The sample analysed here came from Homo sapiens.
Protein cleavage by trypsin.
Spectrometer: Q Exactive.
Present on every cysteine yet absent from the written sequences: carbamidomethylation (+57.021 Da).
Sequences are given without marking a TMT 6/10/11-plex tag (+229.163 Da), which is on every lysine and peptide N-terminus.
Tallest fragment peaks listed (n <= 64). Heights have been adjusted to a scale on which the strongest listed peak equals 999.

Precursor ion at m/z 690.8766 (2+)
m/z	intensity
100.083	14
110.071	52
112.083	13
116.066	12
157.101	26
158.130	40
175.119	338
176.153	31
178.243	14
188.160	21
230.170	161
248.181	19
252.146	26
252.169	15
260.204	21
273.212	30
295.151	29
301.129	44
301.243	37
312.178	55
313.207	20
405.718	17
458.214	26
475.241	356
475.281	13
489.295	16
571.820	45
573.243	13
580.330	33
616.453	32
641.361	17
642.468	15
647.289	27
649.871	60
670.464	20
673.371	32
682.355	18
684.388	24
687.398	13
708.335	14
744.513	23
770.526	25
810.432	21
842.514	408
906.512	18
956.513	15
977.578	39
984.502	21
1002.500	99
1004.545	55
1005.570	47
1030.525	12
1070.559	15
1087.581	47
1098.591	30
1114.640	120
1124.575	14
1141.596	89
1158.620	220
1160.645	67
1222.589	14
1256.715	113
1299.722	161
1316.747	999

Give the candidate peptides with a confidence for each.
M[+15.9949]KGDYHR
P(correct): 99%

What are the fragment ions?
842.51 [b4-CH4SO]; 475.24 [y3]; 175.12 [y1]; 230.17 [tag ion]; 312.18 [y2]; 1004.55 [y6]; 110.07 [imm. H]; 1005.57 [b5-CH4SO]; 295.15 [y2-NH3]; 647.29 [y5]; 458.21 [y3-NH3]; 670.46 [b2-CH4SO]; 906.51 [b4]; 573.24 [y4-NH3]

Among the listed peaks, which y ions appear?
y1, y2, y3, y5 and y6.

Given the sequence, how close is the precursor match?
The error is +0.1 ppm relative to the theoretical m/z of 690.8766.